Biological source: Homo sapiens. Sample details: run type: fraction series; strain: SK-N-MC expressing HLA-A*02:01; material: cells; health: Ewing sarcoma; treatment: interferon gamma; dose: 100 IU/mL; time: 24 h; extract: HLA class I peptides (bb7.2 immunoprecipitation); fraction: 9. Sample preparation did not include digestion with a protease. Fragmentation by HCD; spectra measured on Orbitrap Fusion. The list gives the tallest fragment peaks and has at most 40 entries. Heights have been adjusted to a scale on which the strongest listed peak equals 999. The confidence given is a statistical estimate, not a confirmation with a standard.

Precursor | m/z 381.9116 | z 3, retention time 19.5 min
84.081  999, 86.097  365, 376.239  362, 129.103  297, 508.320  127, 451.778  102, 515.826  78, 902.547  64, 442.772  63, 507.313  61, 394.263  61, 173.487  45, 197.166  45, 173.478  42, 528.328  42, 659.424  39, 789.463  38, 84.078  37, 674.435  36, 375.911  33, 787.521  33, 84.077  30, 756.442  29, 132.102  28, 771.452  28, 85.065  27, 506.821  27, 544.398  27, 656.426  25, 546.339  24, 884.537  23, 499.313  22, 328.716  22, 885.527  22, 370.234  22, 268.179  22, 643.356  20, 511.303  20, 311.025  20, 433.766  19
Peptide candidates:
#1 KLDKDRKKI - confident, 99%
Molecular formula: C50H94N16O14
Monoisotopic mass: 1142.7135 Da
Error: -0.5 ppm
Matched intensity: 73%
Neutral mass: 1142.713 Da
What each peak is: 132.10: y1, 544.40: y4, 659.42: y5, 787.52: y6, 394.26: y6 2+, 902.55: y7, 451.78: y7 2+, 508.32: y8 2+, 756.44: b6, 884.54: b7, 442.77: b7 2+, 506.82: b8 2+, 885.53: y7-NH3, 499.31: y8-H2O 2+, 433.77: b7-H2O 2+, 375.91: precursor-H2O 3+, 376.24: precursor-NH3 3+, 528.33: internal KDRK, 84.08: imm(K-NH3), 86.10: imm(L/I)